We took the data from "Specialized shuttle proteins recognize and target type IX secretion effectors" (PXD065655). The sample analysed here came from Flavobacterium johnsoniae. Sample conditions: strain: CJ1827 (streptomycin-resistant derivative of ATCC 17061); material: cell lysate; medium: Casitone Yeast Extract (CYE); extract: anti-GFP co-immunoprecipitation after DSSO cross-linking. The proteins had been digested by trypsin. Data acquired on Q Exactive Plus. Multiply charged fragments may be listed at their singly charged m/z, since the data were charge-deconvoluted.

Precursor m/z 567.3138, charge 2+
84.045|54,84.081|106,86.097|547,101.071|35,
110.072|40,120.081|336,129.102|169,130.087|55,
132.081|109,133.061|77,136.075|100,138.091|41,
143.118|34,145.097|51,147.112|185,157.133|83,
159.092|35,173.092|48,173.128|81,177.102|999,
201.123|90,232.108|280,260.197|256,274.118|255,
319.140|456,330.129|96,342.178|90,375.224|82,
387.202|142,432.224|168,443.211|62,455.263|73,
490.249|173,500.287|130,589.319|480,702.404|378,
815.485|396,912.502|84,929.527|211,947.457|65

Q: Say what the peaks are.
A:
y1 147.112
y2 260.197
y3 375.224
y4 490.249
y5 589.319
y6 702.404
y7 815.485
y8 929.527
b2 319.140
b3 432.224
y1-H2O 129.102
y1-NH3 130.087
y8-NH3 912.502
a1 177.102
int. VDD 330.129
int. LVDD 443.211
immonium K-NH3 84.081
immonium L/I 86.097
immonium F 120.081

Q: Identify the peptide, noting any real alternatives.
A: (+57.02)-FNLLVDDLK
Est. probability: 0.85

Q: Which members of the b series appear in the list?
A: b2 and b3.

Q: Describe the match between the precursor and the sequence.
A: The calculated m/z is 567.3137, so the error is +0.2 ppm.

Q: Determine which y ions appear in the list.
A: y1, y2, y3, y4, y5, y6, y7 and y8.